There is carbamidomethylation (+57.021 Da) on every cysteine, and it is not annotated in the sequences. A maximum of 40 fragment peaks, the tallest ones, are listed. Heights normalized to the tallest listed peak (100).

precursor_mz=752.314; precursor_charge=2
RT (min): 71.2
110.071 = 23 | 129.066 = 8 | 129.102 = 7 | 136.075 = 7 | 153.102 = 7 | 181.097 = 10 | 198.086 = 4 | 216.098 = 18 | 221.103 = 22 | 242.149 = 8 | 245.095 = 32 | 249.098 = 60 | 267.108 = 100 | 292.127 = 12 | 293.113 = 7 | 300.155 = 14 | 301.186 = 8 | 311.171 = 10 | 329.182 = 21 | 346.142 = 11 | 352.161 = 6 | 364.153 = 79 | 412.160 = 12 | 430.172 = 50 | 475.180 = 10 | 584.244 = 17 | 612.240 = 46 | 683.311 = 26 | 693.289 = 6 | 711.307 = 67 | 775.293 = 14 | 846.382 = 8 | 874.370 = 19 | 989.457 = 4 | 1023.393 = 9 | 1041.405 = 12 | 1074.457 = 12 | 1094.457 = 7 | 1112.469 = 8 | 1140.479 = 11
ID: EHYPFDDHVPM[Oxidation]T (90%)
Monoisotopic mass: 1502.6136 Da
Bond coverage: 4 of 11
Protein: 2-oxoisovalerate dehydrogenase subunit alpha (MEDL_18244, A0A8S3R720)
Taxon: Mytilus edulis
Precursor neutral mass: 1502.613 Da
Order taken from the database: E1-H2, P4-H8, P10-T12
Identified fragments: {"267.108": "b2", "364.153": "y3", "711.307": "int(PFDDHV)", "249.098": "b2-18", "430.172": "b3", "612.240": "int(PFDDH)", "245.095": "int(PM[Oxidation])", "110.071": "imm. H", "300.155": "y3-64", "412.160": "b3-18", "1041.405": "b8", "1074.457": "y9", "1140.479": "b9", "346.142": "y3-18", "475.180": "int(PFDD)", "1023.393": "b8-18", "136.075": "imm. Y", "352.161": "int(DHV)"}

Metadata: The specimen is from Mytilus edulis. Protein cleavage by trypsin. Tandem mass spectra were obtained on Q Exactive.